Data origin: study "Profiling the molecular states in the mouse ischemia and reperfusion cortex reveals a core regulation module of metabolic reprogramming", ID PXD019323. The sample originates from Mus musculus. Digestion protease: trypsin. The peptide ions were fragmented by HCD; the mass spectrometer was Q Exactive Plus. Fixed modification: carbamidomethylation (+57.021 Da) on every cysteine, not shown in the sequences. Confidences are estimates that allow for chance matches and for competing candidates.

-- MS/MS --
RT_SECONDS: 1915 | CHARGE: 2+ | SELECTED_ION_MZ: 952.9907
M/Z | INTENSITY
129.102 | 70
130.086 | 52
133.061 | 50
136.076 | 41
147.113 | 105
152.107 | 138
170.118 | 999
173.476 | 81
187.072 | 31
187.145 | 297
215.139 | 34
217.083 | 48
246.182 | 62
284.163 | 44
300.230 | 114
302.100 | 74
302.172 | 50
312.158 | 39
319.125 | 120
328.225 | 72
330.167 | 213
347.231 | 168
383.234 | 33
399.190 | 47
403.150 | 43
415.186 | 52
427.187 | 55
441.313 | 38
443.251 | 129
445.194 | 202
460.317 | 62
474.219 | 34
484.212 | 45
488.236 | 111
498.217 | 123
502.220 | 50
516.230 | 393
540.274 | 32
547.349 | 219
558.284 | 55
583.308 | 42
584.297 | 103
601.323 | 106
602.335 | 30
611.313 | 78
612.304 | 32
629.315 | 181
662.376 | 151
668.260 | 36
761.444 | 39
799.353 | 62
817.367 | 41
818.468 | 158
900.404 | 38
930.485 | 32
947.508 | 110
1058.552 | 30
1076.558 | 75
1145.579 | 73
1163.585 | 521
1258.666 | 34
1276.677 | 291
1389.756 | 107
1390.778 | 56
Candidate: ADDK[hydroxyisobutyryl]LISEEGVDSLTVK (prob. 0.90)
Modified residues: hydroxyisobutyrylation on K4; Molecular formula: C81H137N19O33; Theoretical neutral mass: 1903.9626 Da; Bonds covered: 15 of 16; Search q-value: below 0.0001; Protein: Mitochondrial proton/calcium exchanger protein (Letm1, Q9Z2I0); Position in protein: 356-372; Observed mass: 1903.967 Da
Assigned peaks: y1-H2O 129.102, y1-NH3 130.086, y1 147.113, b2 187.072, int. LT-CO 187.145, int. LT 215.139, int. SE 217.083, y2 246.182, int. SLT-H2O 284.163, int. K[hydroxyisobutyryl]L-CO 300.230, b3 302.100, int. SLT 302.172, int. K[hydroxyisobutyryl]L 328.225, int. DK[hydroxyisobutyryl] 330.167, y3 347.231, int. SEEG 403.150, int. EEGV 415.186, int. DK[hydroxyisobutyryl]L 443.251, int. DDK[hydroxyisobutyryl] 445.194, y4 460.317, a4 488.236, b4-H2O 498.217, b4 516.230, y5 547.349, a5 601.323, b5-H2O 611.313, b5 629.315, y6 662.376, y7 761.444, y8 818.468, y9-NH3 930.485, y9 947.508, y10-H2O 1058.552, y10 1076.558, y11-H2O 1145.579, y11 1163.585, y12-H2O 1258.666, y12 1276.677, y13 1389.756